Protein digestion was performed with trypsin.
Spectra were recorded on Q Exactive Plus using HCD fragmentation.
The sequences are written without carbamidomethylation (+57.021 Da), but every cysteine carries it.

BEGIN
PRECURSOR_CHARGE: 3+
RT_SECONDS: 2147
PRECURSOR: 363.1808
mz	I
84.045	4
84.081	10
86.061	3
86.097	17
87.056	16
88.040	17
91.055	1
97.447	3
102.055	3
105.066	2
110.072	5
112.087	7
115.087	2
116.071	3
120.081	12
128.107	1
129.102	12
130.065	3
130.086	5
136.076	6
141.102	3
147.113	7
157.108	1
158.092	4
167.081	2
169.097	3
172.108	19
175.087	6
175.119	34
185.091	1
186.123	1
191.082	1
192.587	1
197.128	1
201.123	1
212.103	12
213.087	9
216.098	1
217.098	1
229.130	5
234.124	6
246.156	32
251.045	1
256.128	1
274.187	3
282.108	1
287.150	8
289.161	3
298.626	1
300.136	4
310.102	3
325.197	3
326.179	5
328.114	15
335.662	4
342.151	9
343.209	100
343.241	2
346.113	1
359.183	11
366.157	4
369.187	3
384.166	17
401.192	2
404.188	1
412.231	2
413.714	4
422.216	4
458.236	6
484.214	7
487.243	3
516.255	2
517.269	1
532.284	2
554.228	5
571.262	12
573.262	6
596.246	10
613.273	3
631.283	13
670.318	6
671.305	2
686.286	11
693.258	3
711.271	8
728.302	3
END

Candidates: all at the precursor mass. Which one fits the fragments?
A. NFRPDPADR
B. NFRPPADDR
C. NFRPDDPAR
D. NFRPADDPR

C

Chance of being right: 99%
Peaks accounted for: 343.209 -> y3, 175.119 -> y1, 246.156 -> y2, 172.108 -> y3++, 88.040 -> Imm-D, 87.056 -> a1, 328.114 -> int(PDD), 120.081 -> Imm-F, 213.087 -> int(PD), 112.087 -> Imm-R-NH3, 484.214 -> int(RPDD), 670.318 -> y6, 458.236 -> y4, 573.262 -> y5, 234.124 -> a2, 326.179 -> y3-NH3, 229.130 -> y2-NH3, 413.714 -> y7++, 335.662 -> y6++, 158.092 -> y1-NH3, 325.197 -> y3-H2O, 141.102 -> int(PA-CO), 487.243 -> y8++, 169.097 -> int(PA), 613.273 -> b5-NH3, 728.302 -> b6-NH3, 369.187 -> int(RPD), 516.255 -> int(FRPD), 401.192 -> b3-NH3, 157.108 -> y1-H2O, 185.091 -> int(PD-CO)